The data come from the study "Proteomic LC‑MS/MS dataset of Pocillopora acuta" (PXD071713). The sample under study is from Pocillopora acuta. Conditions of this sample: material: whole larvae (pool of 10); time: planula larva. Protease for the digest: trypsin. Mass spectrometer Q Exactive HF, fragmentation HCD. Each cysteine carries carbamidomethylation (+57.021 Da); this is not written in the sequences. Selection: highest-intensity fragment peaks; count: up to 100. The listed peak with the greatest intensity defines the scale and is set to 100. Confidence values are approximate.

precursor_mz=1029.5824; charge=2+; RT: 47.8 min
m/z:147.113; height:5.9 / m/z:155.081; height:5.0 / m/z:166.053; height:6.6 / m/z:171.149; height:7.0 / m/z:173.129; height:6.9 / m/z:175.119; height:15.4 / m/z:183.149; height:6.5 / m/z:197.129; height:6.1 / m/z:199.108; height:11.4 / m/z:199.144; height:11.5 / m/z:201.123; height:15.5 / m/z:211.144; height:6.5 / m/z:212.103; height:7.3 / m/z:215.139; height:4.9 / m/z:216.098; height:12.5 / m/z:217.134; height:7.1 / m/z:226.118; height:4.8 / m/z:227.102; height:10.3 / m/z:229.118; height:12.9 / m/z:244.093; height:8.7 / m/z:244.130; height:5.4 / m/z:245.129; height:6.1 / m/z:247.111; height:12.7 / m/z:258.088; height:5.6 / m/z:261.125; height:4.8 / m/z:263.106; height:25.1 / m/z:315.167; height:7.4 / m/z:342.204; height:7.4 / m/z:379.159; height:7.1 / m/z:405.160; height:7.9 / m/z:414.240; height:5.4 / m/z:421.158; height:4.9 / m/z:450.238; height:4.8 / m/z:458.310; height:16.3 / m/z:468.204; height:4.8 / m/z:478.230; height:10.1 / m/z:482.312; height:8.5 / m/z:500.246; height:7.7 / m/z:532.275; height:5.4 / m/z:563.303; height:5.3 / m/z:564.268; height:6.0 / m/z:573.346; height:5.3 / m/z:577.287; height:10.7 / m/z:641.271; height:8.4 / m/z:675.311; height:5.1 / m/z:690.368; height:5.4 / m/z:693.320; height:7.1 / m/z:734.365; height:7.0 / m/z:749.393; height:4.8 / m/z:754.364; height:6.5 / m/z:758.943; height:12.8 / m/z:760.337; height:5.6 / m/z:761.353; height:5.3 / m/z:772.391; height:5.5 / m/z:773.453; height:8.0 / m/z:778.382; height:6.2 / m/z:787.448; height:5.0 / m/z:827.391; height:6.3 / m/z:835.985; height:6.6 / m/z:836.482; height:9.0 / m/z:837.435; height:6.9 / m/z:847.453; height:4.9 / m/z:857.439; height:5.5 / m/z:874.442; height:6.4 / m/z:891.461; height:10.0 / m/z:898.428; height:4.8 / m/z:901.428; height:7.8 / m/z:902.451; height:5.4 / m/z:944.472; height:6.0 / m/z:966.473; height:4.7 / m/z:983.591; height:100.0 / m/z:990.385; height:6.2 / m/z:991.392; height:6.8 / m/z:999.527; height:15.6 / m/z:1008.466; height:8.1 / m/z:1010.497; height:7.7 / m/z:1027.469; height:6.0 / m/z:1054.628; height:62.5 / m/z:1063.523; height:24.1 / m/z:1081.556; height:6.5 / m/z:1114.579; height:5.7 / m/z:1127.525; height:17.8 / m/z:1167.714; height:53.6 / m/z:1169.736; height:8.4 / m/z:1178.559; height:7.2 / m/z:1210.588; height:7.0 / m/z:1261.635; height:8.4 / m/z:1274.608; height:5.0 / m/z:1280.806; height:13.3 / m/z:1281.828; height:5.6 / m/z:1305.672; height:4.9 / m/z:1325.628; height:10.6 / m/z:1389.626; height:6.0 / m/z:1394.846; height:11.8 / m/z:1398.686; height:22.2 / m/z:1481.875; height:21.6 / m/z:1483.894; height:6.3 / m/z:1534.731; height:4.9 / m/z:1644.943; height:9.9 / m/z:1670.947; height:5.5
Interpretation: VVSQYSNLLAPITVDAVLR
Estimated confidence: near certain
Elemental formula: C93H156N24O28
Monoisotopic mass: 2057.1521 Da
Intensity explained: 38%
Annotated peaks: a2 = 171.15, y1 = 175.12, b2 = 199.14, internal-VSQ = 315.17, b4 = 414.24, y4 = 458.31, internal-VSQY = 478.23, y5 = 573.35, b7-NH3 = 761.35, y7 = 773.45, b7 = 778.38, b8-NH3 = 874.44, b8 = 891.46, y9 = 983.59, y10 = 1054.63, y11 = 1167.71, y12 = 1280.81, y13 = 1394.85, y14 = 1481.88, y15 = 1644.94